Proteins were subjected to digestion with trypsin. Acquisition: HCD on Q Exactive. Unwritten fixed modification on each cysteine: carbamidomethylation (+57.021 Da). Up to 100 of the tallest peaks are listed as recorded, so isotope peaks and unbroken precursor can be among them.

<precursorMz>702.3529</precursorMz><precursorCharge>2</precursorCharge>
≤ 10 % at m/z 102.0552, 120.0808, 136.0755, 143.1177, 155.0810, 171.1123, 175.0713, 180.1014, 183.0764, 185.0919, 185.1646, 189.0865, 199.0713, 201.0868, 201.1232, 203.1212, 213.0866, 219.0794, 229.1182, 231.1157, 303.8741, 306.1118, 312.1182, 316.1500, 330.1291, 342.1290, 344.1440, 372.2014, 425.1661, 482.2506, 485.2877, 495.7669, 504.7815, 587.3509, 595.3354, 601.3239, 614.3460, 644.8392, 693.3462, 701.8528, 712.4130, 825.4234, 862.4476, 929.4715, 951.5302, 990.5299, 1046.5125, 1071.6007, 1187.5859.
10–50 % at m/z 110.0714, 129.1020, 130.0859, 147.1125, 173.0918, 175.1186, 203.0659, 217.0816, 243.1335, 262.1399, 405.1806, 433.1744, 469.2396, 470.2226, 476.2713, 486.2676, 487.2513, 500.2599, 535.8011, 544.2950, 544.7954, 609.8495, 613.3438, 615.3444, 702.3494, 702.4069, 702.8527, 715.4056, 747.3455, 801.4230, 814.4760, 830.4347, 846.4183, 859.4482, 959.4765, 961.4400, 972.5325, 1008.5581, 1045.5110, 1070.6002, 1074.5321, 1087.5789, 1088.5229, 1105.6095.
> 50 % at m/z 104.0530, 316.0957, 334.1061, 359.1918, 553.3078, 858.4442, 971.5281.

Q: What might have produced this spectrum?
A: DSMVLGWKQPDK, probability 0.99

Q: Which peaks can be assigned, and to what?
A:
  104.05 Imm-M
  129.10 y1-H2O
  130.09 y1-NH3
  143.12 int. LG-CO
  147.11 y1
  171.11 int. LG
  175.07 a2
  185.09 int. PD-CO
  203.07 b2
  203.12 int. MV-CO
  213.09 int. PD
  219.08 int. SM
  231.12 int. MV
  262.14 y2
  306.11 a3
  316.10 b3-H2O
  334.11 b3
  359.19 y3
  372.20 int. GWK
  405.18 a4
  433.17 b4
  469.24 y4-H2O
  470.22 y4-NH3
  485.29 int. LGWK
  486.27 y8(2+)
  487.25 y4
  500.26 int. GWKQ
  535.80 y9(2+)
  601.32 y10(2+)
  615.34 y5
  644.84 y11(2+)
  693.35 parent-H2O(2+)
  702.35 parent(2+)
  702.85 parent(2+) M+1
  801.42 y6
  858.44 y7
  859.45 y7 M+1
  971.53 y8
  972.53 y8 M+1
  1045.51 b9
  1046.51 b9 M+1
  1070.60 y9
  1071.60 y9 M+1

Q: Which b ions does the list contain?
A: b2, b3, b4 and b9.